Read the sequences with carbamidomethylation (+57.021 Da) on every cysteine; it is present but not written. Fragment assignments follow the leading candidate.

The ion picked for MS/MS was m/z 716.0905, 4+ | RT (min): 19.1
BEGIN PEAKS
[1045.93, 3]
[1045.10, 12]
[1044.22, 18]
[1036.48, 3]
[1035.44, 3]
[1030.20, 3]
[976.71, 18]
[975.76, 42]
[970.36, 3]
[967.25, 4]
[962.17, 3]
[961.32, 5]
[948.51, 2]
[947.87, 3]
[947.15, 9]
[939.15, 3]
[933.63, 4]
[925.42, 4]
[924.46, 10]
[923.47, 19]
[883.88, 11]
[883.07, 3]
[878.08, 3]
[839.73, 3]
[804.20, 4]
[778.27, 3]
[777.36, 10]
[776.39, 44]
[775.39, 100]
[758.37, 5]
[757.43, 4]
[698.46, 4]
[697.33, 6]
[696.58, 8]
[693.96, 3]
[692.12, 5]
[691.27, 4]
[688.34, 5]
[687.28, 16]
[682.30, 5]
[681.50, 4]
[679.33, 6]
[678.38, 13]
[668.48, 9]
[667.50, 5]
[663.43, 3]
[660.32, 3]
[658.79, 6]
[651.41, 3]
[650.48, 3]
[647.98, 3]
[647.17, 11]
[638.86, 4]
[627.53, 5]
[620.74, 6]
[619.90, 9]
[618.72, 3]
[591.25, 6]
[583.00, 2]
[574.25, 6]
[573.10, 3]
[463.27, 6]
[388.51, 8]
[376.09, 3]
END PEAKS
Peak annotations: 463.27 = y5, 574.25 = y6-NH3, 591.25 = y6, 647.17 = y19+++, 660.32 = y7-H2O, 678.38 = y7, 679.33 = y7 isotope, 775.39 = y8, 776.39 = y8 isotope, 883.88 = y26+++, 923.47 = b9, 924.46 = b9 isotope, 947.15 = b18++, 975.76 = b19++, 1044.22 = b20++
Top hit: GRPQGPSQDSSRQPQASQGHPSQSGSGR, probability 0.99
Mods: none; Chemical formula: C112H181N45O44; Calculated monoisotopic mass: 2860.3309 Da; Precursor mass error: +0.7 ppm; Backbone bonds with an ion: 8 of 27

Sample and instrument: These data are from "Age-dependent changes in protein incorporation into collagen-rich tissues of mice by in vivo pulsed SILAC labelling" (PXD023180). Species of origin: Mus musculus. Recorded for this sample: treatment: pulsed SILAC heavy lysine diet. Proteolysis was carried out with trypsin. Fragmentation type: CID. Fragment m/z values are accurate only to about 0.5.